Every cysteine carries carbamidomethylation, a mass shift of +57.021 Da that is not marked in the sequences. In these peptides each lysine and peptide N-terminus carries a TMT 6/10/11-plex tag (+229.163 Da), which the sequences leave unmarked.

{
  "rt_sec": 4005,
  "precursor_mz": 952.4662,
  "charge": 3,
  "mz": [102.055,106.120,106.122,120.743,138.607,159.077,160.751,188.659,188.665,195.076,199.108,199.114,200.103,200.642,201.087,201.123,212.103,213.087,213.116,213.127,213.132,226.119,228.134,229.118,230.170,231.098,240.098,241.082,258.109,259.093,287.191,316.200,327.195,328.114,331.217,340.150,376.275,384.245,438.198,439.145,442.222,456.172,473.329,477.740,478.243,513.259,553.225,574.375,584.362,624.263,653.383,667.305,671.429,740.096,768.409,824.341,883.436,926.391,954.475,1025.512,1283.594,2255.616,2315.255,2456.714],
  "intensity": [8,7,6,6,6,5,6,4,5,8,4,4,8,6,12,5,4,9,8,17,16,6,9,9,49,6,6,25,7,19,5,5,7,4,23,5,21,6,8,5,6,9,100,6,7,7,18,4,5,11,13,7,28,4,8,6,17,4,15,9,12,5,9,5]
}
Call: TPPQDDAAEEVEEESAQEPTPK
Confidence: 99%
Runners-up: none in contention
PTMs: only the fixed ones
Intensity explained: 52%
Bonds covered: 11 of 21
Source protein: Regulator of chromosome condensation (Rcc1, P25171)
Location: 512-533
Measured neutral mass: 2854.377 Da
Residues the ladder does not order: P2-Q4, V11-E18
What each peak is: 473.329 y2 | 230.170 cleaved tag | 671.429 y4 | 331.217 b1 | 376.275 y1 | 553.225 int PPQDD | 883.436 b6 | 954.475 b7 | 653.383 b4 | 1283.594 b10 | 624.263 int PPQDDA | 1025.512 b8 | 456.172 int PQDD | 102.055 Imm-E | 438.198 int PPQD | 768.409 b5 | 258.109 int DAA | 574.375 y3

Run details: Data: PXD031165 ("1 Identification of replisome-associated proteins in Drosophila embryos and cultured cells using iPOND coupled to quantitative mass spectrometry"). Sample species: Drosophila melanogaster. Experimental condition: material: whole embryos; time: 3-5 h after egg laying (post-MZT); extract: iPOND streptavidin pull-down of EdU-labelled nascent chromatin; multiplexed conditions: EdU pulse and thymidine chase replicates. Protein cleavage by trypsin. Fragment ions were generated by HCD.